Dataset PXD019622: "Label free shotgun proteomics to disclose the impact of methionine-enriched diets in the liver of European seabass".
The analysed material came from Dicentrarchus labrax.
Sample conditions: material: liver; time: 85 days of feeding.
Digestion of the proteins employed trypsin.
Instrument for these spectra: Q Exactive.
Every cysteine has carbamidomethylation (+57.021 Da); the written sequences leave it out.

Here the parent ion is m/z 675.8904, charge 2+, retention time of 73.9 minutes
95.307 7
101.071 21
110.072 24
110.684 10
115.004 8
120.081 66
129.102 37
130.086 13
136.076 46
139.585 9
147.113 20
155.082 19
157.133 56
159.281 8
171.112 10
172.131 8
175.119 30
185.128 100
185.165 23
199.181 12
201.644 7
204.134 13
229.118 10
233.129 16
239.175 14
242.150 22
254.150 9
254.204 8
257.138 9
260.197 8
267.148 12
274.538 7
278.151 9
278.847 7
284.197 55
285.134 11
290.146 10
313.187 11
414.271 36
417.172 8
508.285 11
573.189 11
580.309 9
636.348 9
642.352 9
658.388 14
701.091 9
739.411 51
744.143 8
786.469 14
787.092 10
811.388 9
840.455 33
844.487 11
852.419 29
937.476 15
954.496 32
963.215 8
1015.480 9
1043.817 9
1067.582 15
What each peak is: 147.113 [y1 +K]; 204.134 [y2 +G]; 414.271 [y4 +PL]; 642.352 [y6 +NN]; 739.411 [y7 +P]; 840.455 [y8 +T]; 954.496 [y9 +N]; 1067.582 [y10 +I]; 185.128 [b2 +AI]; 284.197 [b3 +V]; 129.102 [y1-H2O]; 130.086 [y1-NH3]; 937.476 [y9-NH3]; 157.133 [a2]
Peptide: AIVINTPNNPLGK [0.99]
PTMs: none
Precursor error: -0.3 ppm
Species: Dicentrarchus labrax
Neutral mass: 1349.766 Da